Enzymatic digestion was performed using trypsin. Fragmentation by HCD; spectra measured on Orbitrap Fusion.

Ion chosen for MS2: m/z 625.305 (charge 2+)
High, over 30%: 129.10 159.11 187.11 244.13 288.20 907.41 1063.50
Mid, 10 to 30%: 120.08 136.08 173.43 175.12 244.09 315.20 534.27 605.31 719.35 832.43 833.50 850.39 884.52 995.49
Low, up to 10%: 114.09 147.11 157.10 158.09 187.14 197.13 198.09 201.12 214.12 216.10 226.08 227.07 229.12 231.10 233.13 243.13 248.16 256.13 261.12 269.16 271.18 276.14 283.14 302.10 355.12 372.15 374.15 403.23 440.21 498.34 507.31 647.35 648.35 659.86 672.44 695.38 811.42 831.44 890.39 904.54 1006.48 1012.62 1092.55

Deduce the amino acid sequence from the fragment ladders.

The precursor ion (m/z 625.305, charge 2+) has a neutral mass of 1248.595 Da.

The y series goes from the C-terminus, and its starting value is water plus a proton (19.018):
y1 175.12: +156.10 = R
y2 288.20: +113.08 = L/I
y3 403.23: +115.03 = D
y4 534.27: +131.04 = M
y5 605.31: +71.04 = A
y6 719.35: +114.04 = N
y7 850.39: +131.04 = M
y8 907.41: +57.02 = G
y9 1006.48: +99.07 = V
y10 1063.50: +57.02 = G
From the last y ion to the whole peptide (MH+): 186.10 = a mass that would fit S + V

b series | from N-terminus | start H+ (1.007):
b2 187.11: +186.10 = a mass that would fit S + V
b3 244.13: +57.02 = G

From these steps alone: [186.10 Da]GVGMNAMDLR. Mass does not tell L from I, so L stands for either.

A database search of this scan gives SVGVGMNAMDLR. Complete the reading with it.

186.10: SV, 186.100 by calculation
Total: 1248.595 Da calculated, 1248.595 Da from the precursor.

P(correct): 99%
Fragment ions: y8 (907.41), a2 (159.11), y2 (288.20), y10 (1063.50), b3 (244.13), int. VG-CO (129.10), b2 (187.11), y6 (719.35), y7 (850.39), y1 (175.12), y4 (534.27), y5 (605.31), int. DL-CO (201.12), y9 (1006.48), int. VG (157.10), y3 (403.23), int. DL (229.12), y8-NH3 (890.39), int. GVG (214.12), int. GMNA (374.15), y2-NH3 (271.18), y1-NH3 (158.09)